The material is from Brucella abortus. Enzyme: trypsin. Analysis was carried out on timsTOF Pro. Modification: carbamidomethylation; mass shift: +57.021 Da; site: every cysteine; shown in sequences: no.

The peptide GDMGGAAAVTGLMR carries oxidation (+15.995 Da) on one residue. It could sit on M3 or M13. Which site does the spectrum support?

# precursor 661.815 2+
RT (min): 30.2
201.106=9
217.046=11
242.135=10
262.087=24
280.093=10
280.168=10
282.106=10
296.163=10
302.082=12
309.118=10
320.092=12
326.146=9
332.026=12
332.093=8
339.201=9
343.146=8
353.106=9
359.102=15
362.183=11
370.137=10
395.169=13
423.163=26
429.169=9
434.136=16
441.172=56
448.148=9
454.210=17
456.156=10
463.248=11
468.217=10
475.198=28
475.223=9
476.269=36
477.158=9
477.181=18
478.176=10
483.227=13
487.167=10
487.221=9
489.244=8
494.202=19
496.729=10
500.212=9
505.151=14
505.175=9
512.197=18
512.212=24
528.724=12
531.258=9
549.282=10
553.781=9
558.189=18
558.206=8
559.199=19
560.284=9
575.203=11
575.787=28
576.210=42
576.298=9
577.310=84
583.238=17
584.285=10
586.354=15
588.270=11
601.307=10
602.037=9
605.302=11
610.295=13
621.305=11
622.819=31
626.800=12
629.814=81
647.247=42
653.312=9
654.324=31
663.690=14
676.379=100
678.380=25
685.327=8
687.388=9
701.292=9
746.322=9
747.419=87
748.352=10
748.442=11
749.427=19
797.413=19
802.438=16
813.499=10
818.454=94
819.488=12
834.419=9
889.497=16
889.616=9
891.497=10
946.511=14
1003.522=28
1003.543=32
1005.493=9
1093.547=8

Modification site M3, peptide GDM(+15.99)GGAAAVTGLMR. It is M3, and not M13, that fits y6 at 676.379, y7 at 747.419 and y8 at 818.454.

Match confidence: 99%
What each peak is:
676.379: y6
818.454: y8
747.419: y7
577.310: y5
629.814: p-CH4SO^2
441.172: b6-CH4SO
576.210: b7
647.247: b8
476.269: y4
1003.543: y11
575.787: y12^2
262.087: int M(+15.99)GG
512.212: b7-CH4SO
558.189: b7-H2O
477.181: a6
434.136: b5
889.497: y9
359.102: b4-H2O
946.511: y10
320.092: b3
302.082: b3-H2O
487.167: b6-H2O
370.137: b5-CH4SO
746.322: b9
505.175: b6
560.284: y5-NH3
653.312: p-NH3^2